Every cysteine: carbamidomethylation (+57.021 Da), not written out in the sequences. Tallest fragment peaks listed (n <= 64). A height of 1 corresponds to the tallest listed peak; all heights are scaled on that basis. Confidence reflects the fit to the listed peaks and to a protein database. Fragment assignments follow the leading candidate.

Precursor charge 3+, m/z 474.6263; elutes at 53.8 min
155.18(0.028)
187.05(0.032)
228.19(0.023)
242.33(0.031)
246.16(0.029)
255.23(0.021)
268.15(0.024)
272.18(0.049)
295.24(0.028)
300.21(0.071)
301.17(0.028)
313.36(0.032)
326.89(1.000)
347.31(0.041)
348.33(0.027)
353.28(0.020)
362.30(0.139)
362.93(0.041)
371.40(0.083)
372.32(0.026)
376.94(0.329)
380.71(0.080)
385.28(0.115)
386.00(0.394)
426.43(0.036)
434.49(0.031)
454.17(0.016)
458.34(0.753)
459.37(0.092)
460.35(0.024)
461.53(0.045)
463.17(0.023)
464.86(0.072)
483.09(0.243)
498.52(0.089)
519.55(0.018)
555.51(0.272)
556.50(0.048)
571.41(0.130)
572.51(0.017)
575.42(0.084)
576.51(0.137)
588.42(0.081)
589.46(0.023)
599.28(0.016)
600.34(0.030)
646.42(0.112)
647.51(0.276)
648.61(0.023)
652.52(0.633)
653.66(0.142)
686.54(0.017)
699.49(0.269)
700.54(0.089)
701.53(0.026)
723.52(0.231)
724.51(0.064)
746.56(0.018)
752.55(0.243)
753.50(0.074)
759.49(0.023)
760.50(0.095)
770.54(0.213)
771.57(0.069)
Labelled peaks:
* 326.89 = y6^2
* 458.34 = b4
* 652.52 = y6
* 386.00 = b7^2
* 376.94 = b7-18^2
* 555.51 = y5
* 699.49 = b6
* 752.55 = b7-18
* 483.09 = y9^2
* 723.52 = y7
* 770.54 = b7
* 653.66 = y6+i
* 362.30 = y7^2
* 571.41 = b5
* 385.28 = y3
* 459.37 = b4+i
* 498.52 = y4
* 700.54 = b6+i
* 771.57 = b7+i
* 724.51 = y7+i
* 272.18 = y2
* 556.50 = y5+i
* 426.43 = y8^2
* 434.49 = b8^2
* 255.23 = y2-17
* 572.51 = b5+i
Best hit: SRVDIKAPGIIPR (99%)
PTMs: none | Elemental formula: C63H112N20O17 | Calculated mass: 1420.8514 Da | Mass error: +4.0 ppm | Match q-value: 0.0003 | Protein: ATP synthase subunit alpha (atpA, A0A8G2J1Q4) | Location: 127-139 | Measured neutral mass: 1420.857 Da

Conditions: Bacteroids purified from nodules, proteins acetone-precipitated, reduced, alkylated, digested with trypsin/Lys-C, spiked with Hi3 Phos B standard; nanoACQUITY UPLC 100 min gradient, LTQ-Orbitrap. Sample details: material: root nodule bacteroids. Protease used: trypsin. Instrument = LTQ Orbitrap; fragmentation = CID. Low-resolution MS/MS; allow 0.5 m/z on fragment masses.